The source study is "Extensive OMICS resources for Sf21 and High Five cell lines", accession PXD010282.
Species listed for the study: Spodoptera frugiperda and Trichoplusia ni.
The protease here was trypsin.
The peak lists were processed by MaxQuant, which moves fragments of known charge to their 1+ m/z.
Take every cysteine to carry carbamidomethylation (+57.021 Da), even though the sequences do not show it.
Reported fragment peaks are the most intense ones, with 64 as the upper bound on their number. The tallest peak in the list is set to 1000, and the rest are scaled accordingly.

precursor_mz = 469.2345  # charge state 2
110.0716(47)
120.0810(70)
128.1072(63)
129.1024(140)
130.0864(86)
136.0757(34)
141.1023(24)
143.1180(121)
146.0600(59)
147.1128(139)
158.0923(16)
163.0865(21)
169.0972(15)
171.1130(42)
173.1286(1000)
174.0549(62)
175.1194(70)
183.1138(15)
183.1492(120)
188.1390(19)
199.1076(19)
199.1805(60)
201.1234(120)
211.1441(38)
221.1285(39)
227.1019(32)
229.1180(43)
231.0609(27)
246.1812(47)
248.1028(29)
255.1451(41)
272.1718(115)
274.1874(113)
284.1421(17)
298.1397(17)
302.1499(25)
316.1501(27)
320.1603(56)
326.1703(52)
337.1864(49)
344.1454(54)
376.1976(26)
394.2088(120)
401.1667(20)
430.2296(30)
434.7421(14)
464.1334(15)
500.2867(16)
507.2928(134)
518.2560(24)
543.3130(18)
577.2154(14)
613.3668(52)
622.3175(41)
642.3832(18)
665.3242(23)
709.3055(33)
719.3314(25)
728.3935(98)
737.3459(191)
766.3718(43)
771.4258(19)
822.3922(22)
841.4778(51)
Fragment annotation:
- y(1), 147.1128
- y(2), 337.1864
- y(3), 394.2088
- y(4), 507.2928
- y(5), 622.3175
- y(6), 737.3459
- b(2), 201.1234
- b(3), 316.1501
- y(1)-H2O, 129.1024
- y(1)-NH3, 130.0864
- y(2)-NH3, 320.1603
- y(3)-H2O, 376.1976
- y(6)-H2O, 719.3314
- b(2)-H2O, 183.1138
- b(3)-H2O, 298.1397
- a(2), 173.1286
- internal IG-CO, 143.1180
- internal IG, 171.1130
- internal ID, 229.1180
- internal DD, 231.0609
- internal GW(+3.99), 248.1028
- internal IDD, 344.1454
- internal DDIG, 401.1667
Candidates:
1. SIDDIGW(+3.99)K, probability 90%
Modifications: oxidation to kynurenine on W7
Chemical formula: C41H64N10O15
Precursor mass error: -0.9 ppm
Matched intensity: 60%
Bonds covered: 6 of 7
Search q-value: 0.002
Neutral mass: 936.454 Da
Residues whose order the peaks leave open: S1-I2